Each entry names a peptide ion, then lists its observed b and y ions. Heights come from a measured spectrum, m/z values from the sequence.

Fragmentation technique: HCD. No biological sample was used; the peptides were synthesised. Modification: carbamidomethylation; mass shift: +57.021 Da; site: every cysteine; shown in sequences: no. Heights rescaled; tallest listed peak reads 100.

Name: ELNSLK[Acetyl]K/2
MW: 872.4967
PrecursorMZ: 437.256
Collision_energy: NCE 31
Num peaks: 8
147.113 4 y1
243.134 11 b2
317.218 100 y2
357.177 2 b3
430.302 37 y3
517.334 52 y4
631.377 62 y5
744.461 4 y6

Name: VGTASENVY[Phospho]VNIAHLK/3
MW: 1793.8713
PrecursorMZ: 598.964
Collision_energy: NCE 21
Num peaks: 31
147.113 4 y1
157.097 18 b2
258.145 12 b3
260.197 4 y2
291.192 1 y5^2+
329.182 6 b4
348.214 4 y6^2+
397.256 5 y3
397.748 5 y7^2+
416.214 1 b5
468.293 14 y4
519.263 8 y8^2+
545.257 1 b6
568.797 5 y9^2+
581.377 5 y5
625.818 12 y10^2+
659.299 4 b7
690.340 11 y11^2+
695.420 16 y6
733.856 72 y12^2+
758.368 6 b8
768.348 5 b14^2+
769.374 48 y13^2+
794.488 10 y7
819.898 60 y14^2+
824.890 4 b15^2+
848.409 100 y15^2+
1001.398 7 b9
1037.518 11 y8
1100.466 1 b10
1214.509 2 b11

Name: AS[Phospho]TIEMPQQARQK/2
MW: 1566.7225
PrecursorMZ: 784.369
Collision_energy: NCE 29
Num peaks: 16
147.113 2 y1
275.171 1 y2
428.243 6 y7^2+
431.272 5 y3
493.764 8 y8^2+
502.310 5 y4
558.285 6 y9^2+
582.217 2 b5
614.827 4 y10^2+
630.368 5 y5
665.351 6 y11^2+
758.427 4 y6
855.480 100 y7
986.520 28 y8
1115.563 24 y9
1228.647 3 y10

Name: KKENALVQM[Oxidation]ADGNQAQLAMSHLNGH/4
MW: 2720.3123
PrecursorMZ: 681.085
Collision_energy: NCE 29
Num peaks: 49
129.102 65 b2^2+
156.077 100 y1
213.098 19 y2
257.197 6 b2
289.146 3 y5^2+
327.141 23 y3
332.662 10 y6^2+
342.706 13 b6^2+
386.240 3 b3
392.240 13 b7^2+
398.182 10 y7^2+
433.701 13 y8^2+
440.225 23 y4
456.269 23 b8^2+
472.570 6 b13^3+
490.243 13 y9^2+
500.283 3 b4
515.256 10 b14^3+
529.787 29 b9^2+
554.272 13 y10^2+
565.305 13 b10^2+
571.320 16 b5
577.284 26 y5
589.790 26 y11^2+
604.270 10 y17^3+
619.316 3 b17^3+
622.819 23 b11^2+
646.956 10 y18^3+
653.820 13 y12^2+
664.316 45 y6
684.404 52 b6
708.351 16 b13^2+
710.841 13 y13^2+
739.352 42 y14^2+
772.380 19 b14^2+
783.472 58 b7
795.357 39 y7
796.865 35 y15^2+
807.899 16 b15^2+
832.384 48 y16^2+
865.080 13 y24^3+
866.394 58 y8
871.928 13 b16^2+
905.902 26 y17^2+
911.531 19 b8
928.470 6 b17^2+
979.478 35 y9
1107.536 13 y10
1178.573 10 y11